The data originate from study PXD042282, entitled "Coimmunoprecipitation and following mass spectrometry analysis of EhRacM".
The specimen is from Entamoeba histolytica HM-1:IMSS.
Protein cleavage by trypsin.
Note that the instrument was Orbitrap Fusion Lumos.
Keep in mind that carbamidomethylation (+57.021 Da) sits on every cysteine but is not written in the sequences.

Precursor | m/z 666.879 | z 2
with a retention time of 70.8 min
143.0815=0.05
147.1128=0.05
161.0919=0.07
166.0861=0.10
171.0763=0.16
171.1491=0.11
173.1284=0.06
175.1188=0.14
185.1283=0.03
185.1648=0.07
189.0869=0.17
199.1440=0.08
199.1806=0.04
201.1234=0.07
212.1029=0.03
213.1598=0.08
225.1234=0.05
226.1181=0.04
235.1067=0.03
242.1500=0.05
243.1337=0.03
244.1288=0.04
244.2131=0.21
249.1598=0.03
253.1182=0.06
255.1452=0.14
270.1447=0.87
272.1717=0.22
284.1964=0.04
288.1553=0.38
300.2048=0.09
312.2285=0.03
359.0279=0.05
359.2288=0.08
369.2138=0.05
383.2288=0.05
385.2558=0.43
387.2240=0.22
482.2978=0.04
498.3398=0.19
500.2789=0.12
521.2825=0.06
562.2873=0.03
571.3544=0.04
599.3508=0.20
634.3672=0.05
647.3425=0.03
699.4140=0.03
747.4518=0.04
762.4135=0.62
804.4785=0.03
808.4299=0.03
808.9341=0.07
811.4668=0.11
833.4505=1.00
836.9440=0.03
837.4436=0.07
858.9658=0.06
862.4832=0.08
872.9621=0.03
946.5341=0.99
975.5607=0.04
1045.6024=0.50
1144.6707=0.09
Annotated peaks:
- a2, 161.0919
- b2-H2O, 171.0763
- internal-VV-CO, 171.1491
- internal-TV-CO, 173.1284
- y1, 175.1188
- internal-LA, 185.1283
- internal-VL-CO, 185.1648
- b2, 189.0869
- internal-VV, 199.1440
- internal-TV, 201.1234
- internal-VL, 213.1598
- internal-AY, 235.1067
- y2-NH3, 255.1452
- b3-H2O, 270.1447
- y2, 272.1717
- internal-VLA, 284.1964
- b3, 288.1553
- internal-VVL, 312.2285
- a4, 359.2288
- b4-H2O, 369.2138
- y3, 385.2558
- b4, 387.2240
- b5-H2O, 482.2978
- y4, 500.2789
- y5, 599.3508
- y6, 762.4135
- y7, 833.4505
- y8, 946.5341
- y9, 1045.6024
- y10, 1144.6707
Best candidate: STVVLAYVDLPR (0.99)
Formula: C61H101N15O18
Calculated monoisotopic mass: 1331.7449 Da
Share of listed intensity explained: 78%
Backbone bonds with an ion: 10 of 11
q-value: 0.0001
From protein: TNase-like domain-containing protein (EHI_005150, C4M0A8)
Location: 54-65
Neutral mass: 1331.743 Da
Probable co-eluting peptide: IGNHVLIGPNVQLIAATHPTDPLIR (4+, m/z 665.63): y4 498.3398, b5 521.2825, b6 634.3672, b7 747.4518, y7 811.4668